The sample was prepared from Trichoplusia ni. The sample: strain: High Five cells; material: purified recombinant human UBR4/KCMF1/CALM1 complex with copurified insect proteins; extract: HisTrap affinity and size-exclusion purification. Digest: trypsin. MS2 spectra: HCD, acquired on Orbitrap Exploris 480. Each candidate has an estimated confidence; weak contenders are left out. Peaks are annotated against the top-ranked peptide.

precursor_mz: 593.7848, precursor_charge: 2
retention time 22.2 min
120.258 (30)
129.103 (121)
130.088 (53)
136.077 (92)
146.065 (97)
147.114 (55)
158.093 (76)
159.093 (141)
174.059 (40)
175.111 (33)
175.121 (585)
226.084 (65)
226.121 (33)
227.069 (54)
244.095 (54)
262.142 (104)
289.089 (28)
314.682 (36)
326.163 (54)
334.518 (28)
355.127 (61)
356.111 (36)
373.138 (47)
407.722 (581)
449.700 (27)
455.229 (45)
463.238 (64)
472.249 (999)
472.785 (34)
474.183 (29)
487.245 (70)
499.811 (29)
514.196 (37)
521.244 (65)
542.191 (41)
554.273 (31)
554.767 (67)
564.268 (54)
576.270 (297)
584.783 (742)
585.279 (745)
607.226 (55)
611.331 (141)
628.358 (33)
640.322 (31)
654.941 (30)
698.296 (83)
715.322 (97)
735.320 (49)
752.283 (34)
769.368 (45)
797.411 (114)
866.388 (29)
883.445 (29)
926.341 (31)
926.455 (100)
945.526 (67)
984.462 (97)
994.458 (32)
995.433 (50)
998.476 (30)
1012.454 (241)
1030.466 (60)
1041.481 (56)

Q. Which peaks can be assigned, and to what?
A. 175.121 y1 +R, 628.358 y5, 314.682 y5²⁺, 407.722 y6²⁺ +W, 244.095 b2 +QD, 373.138 b3 +E, 715.322 b5 +WR, 1012.454 b8 +PAE, 158.093 y1-NH3, 455.229 y4-NH3, 611.331 y5-NH3, 797.411 y6-NH3, 926.455 y7-NH3, 463.238 y7-H2O²⁺, 1041.481 y8-NH3, 521.244 y8-NH3²⁺, 226.084 b2-H2O, 227.069 b2-NH3, 355.127 b3-H2O, 356.111 b3-NH3, 542.191 b4-NH3, 698.296 b5-NH3, 866.388 b7-NH3, 995.433 b8-NH3, 984.462 a8, 584.783 precursor-H2O²⁺, 585.279 precursor-NH3²⁺, 159.093 immonium W

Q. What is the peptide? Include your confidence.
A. QDEWRPAER
Certainty: firm